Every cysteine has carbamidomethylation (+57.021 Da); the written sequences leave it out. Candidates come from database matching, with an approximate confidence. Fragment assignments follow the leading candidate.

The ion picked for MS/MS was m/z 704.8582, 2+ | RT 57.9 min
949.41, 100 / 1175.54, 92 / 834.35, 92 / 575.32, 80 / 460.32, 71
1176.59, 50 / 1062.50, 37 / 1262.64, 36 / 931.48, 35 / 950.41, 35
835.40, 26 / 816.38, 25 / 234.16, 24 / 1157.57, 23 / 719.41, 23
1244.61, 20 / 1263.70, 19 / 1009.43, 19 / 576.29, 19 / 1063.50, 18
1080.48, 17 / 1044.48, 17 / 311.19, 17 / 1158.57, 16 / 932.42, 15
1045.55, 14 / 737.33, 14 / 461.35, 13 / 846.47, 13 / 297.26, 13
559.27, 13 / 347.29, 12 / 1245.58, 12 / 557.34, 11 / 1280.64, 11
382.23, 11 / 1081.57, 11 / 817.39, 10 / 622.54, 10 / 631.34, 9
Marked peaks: 234.16 is y2; 347.29 is y3; 460.32 is y4; 575.32 is y5; 846.47 is y7; 1009.43 is y8; 1080.48 is y9; 719.41 is b6; 834.35 is b7; 949.41 is b8; 1062.50 is b9; 1175.54 is b10; 1262.64 is b11; 557.34 is y5-H2O; 631.34 is y11-H2O++; 311.19 is b3-H2O; 382.23 is b4-H2O; 816.38 is b7-H2O; 931.48 is b8-H2O; 1044.48 is b9-H2O; 1157.57 is b10-H2O; 1244.61 is b11-H2O; 461.35 is y4 isotope; 576.29 is y5 isotope; 835.40 is b7 isotope; 950.41 is b8 isotope; 1045.55 is b9-H2O isotope; 1081.57 is y9 isotope; 1176.59 is b10 isotope; 1263.70 is b11 isotope
Call: EAQAYRN[Deamidated]DLLSK
Conf.: confident
Close rivals: none in contention
Precursor error: +1.7 ppm
Bond coverage: 9 of 11
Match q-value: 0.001
Protein match: A rare lipoprotein A (rlpA, Q6MI39)
Position in protein: 250-261
Organism: Bdellovibrio bacteriovorus

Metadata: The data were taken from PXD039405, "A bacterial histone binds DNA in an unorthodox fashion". Recorded for this sample: organism: Bdellovibrio bacteriovorus; material: cells; extract: sucrose gradient top fraction (soluble cytosolic proteins); method: LTQ Orbitrap Velos, CID, 120 min stepped gradient. Digestion of the proteins employed trypsin. Fragment ions were generated by CID. Fragments were measured at unit resolution, so match them within 0.5 m/z.